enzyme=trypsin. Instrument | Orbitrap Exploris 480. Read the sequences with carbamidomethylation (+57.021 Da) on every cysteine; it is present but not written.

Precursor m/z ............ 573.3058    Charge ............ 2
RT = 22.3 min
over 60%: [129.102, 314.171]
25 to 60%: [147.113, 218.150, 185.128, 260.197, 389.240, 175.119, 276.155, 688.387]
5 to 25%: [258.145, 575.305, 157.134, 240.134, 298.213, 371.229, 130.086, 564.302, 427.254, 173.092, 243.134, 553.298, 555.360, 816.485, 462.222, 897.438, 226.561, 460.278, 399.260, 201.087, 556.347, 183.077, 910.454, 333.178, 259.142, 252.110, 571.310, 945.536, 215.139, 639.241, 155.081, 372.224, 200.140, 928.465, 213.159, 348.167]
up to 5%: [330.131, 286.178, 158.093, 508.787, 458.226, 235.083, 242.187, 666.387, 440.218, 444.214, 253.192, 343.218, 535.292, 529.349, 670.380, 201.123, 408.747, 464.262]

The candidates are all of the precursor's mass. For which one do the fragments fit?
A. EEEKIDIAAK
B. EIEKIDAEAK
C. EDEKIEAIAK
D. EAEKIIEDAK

D.

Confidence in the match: 0.99
Fragment annotation:
m/z 147.11: y1
m/z 218.15: y2
m/z 333.18: y3
m/z 462.22: y4
m/z 575.31: y5
m/z 688.39: y6
m/z 816.49: y7
m/z 408.75: y7++
m/z 945.54: y8
m/z 508.79: y9++
m/z 201.09: b2
m/z 330.13: b3
m/z 458.23: b4
m/z 571.31: b5
m/z 928.47: b8
m/z 129.10: y1-H2O
m/z 130.09: y1-NH3
m/z 200.14: y2-H2O
m/z 201.12: y2-NH3
m/z 444.21: y4-H2O
m/z 670.38: y6-H2O
m/z 464.26: y8-H2O++
m/z 183.08: b2-H2O
m/z 440.22: b4-H2O
m/z 553.30: b5-H2O
m/z 666.39: b6-H2O
m/z 910.45: b8-H2O
m/z 173.09: a2
m/z 564.30: p-H2O++
m/z 371.23: int. EKI